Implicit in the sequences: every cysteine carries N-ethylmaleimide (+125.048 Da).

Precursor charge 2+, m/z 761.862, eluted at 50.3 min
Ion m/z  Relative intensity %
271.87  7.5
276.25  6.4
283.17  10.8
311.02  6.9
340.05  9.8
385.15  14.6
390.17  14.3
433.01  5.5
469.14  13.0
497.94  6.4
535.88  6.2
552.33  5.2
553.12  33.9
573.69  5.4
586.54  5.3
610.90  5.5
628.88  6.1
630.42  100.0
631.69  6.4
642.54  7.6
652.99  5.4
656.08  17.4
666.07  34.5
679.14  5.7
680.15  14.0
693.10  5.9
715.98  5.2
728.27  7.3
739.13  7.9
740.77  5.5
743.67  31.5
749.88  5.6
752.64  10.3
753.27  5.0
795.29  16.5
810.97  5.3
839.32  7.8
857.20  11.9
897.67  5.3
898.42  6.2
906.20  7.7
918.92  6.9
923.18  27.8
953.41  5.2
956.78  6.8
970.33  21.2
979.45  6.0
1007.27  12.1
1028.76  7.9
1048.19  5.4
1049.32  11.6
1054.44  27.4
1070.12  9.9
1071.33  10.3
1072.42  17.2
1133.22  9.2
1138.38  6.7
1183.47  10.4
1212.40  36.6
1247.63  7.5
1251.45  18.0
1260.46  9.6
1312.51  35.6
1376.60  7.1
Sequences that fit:
* PIEEMQELYNTR: 0.99
Modified residues: none | Elemental formula: C65H103N17O23S | Theoretical neutral mass: 1521.7133 Da | Intensity explained: 32% | Cleavages seen: 7 of 11 | Order taken from the database: P1-I2, M5-Q6, N10-R12
Identified fragments: [(340.05, "b3"), (390.17, "y3"), (469.14, "b4"), (553.12, "y4"), (666.07, "y5"), (728.27, "b6"), (752.64, "parent-H2O++"), (795.29, "y6"), (839.32, "b7-H2O"), (857.20, "b7"), (953.41, "b8-NH3"), (970.33, "b8"), (1054.44, "y8"), (1183.47, "y9"), (1312.51, "y10")]

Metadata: Enzyme: trypsin. These are CID spectra acquired on Orbitrap Fusion Lumos. Fragment tolerance: 0.5 m/z.